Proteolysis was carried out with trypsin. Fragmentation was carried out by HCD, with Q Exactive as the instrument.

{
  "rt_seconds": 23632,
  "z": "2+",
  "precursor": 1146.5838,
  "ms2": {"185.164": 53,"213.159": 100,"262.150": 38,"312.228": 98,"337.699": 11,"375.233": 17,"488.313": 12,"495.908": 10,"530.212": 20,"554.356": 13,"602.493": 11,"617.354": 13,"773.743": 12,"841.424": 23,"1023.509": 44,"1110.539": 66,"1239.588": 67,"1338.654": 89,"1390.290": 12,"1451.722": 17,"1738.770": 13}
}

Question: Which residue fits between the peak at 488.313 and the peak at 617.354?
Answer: Subtraction gives 129.041, which matches the residue mass of glutamate (E) (129.043).

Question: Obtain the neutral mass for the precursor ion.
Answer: Take the m/z, subtract 1.00728, multiply what remains by 2, and you get 2291.153 Da.

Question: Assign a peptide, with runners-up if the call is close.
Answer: IVVLEDGDIVESGSFDELLSR
Assignment confidence: 0.99

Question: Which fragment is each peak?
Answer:
ion	m/z
y2	262.150
y3	375.233
y4	488.313
y5	617.354
y9	1023.509
y10	1110.539
y11	1239.588
y12	1338.654
y13	1451.722
b2	213.159
b3	312.228
b5	554.356
b8	841.424
a2	185.164

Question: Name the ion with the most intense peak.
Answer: Ion: b2. m/z: 213.159. Corresponds to the first 2 residues (IV), charge 1+.